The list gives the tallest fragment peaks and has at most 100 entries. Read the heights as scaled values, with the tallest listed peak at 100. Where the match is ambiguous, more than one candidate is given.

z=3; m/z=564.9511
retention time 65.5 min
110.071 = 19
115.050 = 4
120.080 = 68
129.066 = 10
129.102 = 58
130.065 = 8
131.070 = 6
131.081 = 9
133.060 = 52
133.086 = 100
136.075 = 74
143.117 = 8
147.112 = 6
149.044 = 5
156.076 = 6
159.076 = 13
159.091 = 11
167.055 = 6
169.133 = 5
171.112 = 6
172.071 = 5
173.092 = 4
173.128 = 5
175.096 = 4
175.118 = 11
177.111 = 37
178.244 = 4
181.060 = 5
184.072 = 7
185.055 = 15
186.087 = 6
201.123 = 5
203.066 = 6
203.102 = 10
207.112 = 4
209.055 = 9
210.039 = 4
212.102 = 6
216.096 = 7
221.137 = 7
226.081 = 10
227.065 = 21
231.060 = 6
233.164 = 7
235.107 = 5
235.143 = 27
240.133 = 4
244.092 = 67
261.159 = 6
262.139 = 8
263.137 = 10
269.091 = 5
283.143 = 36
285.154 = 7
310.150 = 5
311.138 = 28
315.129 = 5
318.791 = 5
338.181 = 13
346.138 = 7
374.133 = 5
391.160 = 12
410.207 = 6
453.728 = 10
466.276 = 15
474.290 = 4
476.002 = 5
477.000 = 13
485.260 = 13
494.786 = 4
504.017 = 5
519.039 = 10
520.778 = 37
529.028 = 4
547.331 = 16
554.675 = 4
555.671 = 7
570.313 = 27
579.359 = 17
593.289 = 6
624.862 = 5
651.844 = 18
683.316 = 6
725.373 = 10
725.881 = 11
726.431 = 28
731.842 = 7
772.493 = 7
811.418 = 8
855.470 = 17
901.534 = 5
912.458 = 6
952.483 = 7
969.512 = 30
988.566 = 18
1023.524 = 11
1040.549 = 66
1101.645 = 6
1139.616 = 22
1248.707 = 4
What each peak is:
m/z 120.080: imm. F
m/z 136.075: imm. Y
m/z 143.117: internal VA-CO
m/z 171.112: internal VA
m/z 175.118: y1
m/z 186.087: internal AN
m/z 216.096: a2
m/z 226.081: b2-H2O
m/z 227.065: b2-NH3
m/z 233.164: internal FL-CO
m/z 235.143: internal YV-CO
m/z 244.092: b2
m/z 261.159: internal FL
m/z 263.137: internal YV
m/z 283.143: internal FY-CO
m/z 285.154: internal VAN
m/z 311.138: internal FY
m/z 315.129: internal ANE
m/z 338.181: y2
m/z 374.133: b3-NH3
m/z 391.160: b3
m/z 410.207: internal FYV
m/z 466.276: y3
m/z 485.260: y7(2+)
m/z 520.778: y8(2+)
m/z 570.313: y9(2+)
m/z 579.359: y4
m/z 651.844: y10(2+)
m/z 725.373: y11(2+)
m/z 725.881: y11(2+) isotope
m/z 726.431: y5
m/z 855.470: y6
m/z 952.483: y7-NH3
m/z 969.512: y7
m/z 1023.524: y8-NH3
m/z 1040.549: y8
m/z 1139.616: y9
Matches:
- DQFYVANEFLKYR (confidence 99%)
Mods: none
Elemental formula: C80H113N19O22
Calculated mass: 1691.8308 Da
Error: +0.4 ppm
Protein match: Fibroleukin (FGL2, Q14314)
Neutral mass: 1691.831 Da
Another precursor seems to contribute: TGNGLFLSEGLKLVDK (3+), giving y1 147.112, b2 159.076, y2 262.139, y4 474.290, y7 772.493, y8 901.534, y9 988.566, y10 1101.645

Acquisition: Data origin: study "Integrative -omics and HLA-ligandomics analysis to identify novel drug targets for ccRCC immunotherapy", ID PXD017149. The sample comes from Homo sapiens. HLA ligandomics of clear cell renal cell carcinoma tumors, paired non-tumor kidney tissue and benign tissues was used to find tumor-exclusive HLA-presented peptides. These were intersected with ccRCC-enriched pathway genes from transcriptomics to propose immunotherapy targets. The sample: material: tumor tissue; clinical group: clear cell renal cell carcinoma; extract: HLA class II peptides (Tü39 and L243 immunoprecipitation). Digestion protocol: none (no protease). The peptide ions were fragmented by HCD; the mass spectrometer was LTQ Orbitrap.